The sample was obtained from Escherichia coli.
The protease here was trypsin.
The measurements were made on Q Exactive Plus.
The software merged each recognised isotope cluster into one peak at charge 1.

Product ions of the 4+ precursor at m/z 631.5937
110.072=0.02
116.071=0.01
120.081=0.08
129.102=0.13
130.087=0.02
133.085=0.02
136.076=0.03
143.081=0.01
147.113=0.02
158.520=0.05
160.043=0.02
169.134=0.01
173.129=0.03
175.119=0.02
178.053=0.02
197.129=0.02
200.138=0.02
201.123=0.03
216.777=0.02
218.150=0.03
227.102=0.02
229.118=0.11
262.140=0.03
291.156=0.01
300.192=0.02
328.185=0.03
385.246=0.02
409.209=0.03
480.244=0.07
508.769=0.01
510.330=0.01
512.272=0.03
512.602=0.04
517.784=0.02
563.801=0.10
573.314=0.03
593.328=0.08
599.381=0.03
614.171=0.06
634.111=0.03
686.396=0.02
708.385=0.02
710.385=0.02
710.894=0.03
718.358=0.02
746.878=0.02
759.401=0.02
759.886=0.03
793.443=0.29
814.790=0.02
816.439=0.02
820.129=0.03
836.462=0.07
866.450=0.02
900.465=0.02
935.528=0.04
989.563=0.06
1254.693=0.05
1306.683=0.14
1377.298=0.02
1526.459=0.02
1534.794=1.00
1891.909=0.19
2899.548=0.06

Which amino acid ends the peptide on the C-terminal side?
Lysine [K].

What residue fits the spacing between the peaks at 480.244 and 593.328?
A gap of 113.084 fits leucine or isoleucine (L/I), residue mass 113.084.

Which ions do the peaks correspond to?
imm(H) at 110.072; imm(F) at 120.081; y1-H2O at 129.102; y1-NH3 at 130.087; y1 at 147.113; int(PV-CO) at 169.134; int(SL-CO) at 173.129; int(PV) at 197.129; a2 at 200.138; int(SL) at 201.123; int(ID) at 229.118; y2 at 262.140; int(VSL) at 300.192; int(SLIA) at 385.246; y3 at 409.209; y4 at 480.244; int(PVSLI) at 510.330; b14+++ at 512.272; b14+++ 13C at 512.602; y16+++ at 573.314; y5 at 593.328; b13++ at 710.385; y7 at 793.443; b17-H2O++ at 900.465; y9 at 989.563; b12 at 1306.683; b14 at 1534.794

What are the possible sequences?
#1 NLHKVDVRDATGIDPVSLIAFDK: 99%

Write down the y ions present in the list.
y1, y2, y3, y4, y5, y7, y9 and y16.

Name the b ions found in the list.
b12, b13 and b14.

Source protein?
Large ribosomal subunit protein uL4 (rplD, P60725), residues 163 to 185.

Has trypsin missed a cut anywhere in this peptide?
Yes, 2: after K4 and R8.